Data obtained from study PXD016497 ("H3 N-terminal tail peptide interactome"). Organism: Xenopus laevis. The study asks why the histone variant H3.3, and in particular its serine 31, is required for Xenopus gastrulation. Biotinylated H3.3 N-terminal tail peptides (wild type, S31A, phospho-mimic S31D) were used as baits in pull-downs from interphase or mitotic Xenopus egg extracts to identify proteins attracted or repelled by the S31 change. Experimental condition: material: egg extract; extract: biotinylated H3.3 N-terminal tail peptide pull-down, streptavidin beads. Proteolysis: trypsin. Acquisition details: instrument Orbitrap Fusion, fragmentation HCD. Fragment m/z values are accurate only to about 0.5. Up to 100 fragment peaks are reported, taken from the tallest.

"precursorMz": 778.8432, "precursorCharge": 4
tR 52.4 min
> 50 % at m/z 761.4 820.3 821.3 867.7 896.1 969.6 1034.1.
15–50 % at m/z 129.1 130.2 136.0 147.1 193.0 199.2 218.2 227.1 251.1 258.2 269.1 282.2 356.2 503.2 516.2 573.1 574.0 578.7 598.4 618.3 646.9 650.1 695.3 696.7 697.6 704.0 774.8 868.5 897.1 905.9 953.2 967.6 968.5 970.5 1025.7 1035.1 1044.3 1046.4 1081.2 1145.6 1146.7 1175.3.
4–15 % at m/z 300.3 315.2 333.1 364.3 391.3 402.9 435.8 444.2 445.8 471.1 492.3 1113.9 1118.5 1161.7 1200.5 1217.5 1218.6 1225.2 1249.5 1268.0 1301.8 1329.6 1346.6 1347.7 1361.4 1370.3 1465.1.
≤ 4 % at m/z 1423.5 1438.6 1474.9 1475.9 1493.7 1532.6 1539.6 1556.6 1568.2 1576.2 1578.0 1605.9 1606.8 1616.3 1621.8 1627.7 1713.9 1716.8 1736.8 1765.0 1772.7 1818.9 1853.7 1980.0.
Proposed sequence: GREEFSNPEEFGPDDNFDSTDEPLRGR
Est. probability: 99%
Modified residues: none; Elemental formula: C131H190N38O51; Mass error: -0.2 ppm; Matched intensity: 39%; Backbone bonds with an ion: 11 of 26; From protein: pre-mRNA 3' end processing protein WDR33 (wdr33.L, A0A1L8GAN7); Order not shown by the fragments: G1-N7, P8-E9, P13-D14, N16-F17, D18-D21, L24-R27
Peak annotations: y4(2+) at 251.1 | y5 at 598.4 | y6(2+) at 364.3 | y10 at 1145.6 | y12(2+) at 704.0 | y13(2+) at 761.4 | y15(2+) at 867.7 | y15(3+) at 578.7 | y16(2+) at 896.1 | y17(2+) at 969.6 | y18(2+) at 1034.1 | b7 at 820.3 | b9 at 1046.4 | b10 at 1175.3 | a3 at 315.2 | a4 at 444.2 | y17(3+) or y11(2+) at 646.9 | y10+i at 1146.7